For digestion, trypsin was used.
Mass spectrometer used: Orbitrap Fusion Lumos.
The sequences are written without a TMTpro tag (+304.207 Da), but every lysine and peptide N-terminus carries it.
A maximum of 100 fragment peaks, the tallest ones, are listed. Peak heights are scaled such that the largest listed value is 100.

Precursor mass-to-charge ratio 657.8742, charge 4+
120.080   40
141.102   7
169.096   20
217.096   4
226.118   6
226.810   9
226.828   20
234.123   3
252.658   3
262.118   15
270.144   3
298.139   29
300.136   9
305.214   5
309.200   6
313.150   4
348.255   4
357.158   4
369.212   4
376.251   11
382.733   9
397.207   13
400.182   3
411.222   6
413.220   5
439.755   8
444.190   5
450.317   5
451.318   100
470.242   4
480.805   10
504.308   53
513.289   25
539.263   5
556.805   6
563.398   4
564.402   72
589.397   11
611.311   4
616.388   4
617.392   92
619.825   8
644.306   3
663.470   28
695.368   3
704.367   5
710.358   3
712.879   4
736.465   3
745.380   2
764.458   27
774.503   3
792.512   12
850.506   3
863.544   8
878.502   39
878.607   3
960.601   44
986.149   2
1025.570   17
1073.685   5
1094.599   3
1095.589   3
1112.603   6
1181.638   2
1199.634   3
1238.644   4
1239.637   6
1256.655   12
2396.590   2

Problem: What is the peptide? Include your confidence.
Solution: AQIFNFSSGPAMLPAEVLK, 0.99

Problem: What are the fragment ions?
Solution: y(1) = 451.318; y(2) = 564.402; y(3) = 663.470; y(4) = 792.512; y(5) = 863.544; y(6) = 960.601; y(6)²⁺ = 480.805; y(7) = 1073.685; b(1) = 376.251; b(2) = 504.308; b(3) = 617.392; b(4) = 764.458; b(5) = 878.502; b(6) = 1025.570; b(7) = 1112.603; b(8) = 1199.634; b(9) = 1256.655; y(4)-H2O = 774.503; b(7)-H2O = 1094.599; b(9)-H2O = 1238.644; b(9)-NH3 = 1239.637; a(1) = 348.255; a(3) = 589.397; a(4) = 736.465; a(5) = 850.506; int PA-CO = 141.102; int PA = 169.096; int GPA = 226.118; int FN-CO = 234.123; int FN = 262.118; int PAE = 298.139; int PAM = 300.136; int SGPA = 313.150; int GPAM = 357.158; int PAEV = 397.207; int LPAE = 411.222; int PAML = 413.220; imm(F) = 120.080; whole tag = 305.214

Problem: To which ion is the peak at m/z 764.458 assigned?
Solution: The peak at m/z 764.458 is b(4): the first 4 residues (AQIF), charge 1+.

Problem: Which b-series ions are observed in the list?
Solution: b1, b2, b3, b4, b5, b6, b7, b8 and b9.

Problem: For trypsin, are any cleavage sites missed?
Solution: None present.

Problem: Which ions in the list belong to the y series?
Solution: y1, y2, y3, y4, y5, y6 and y7.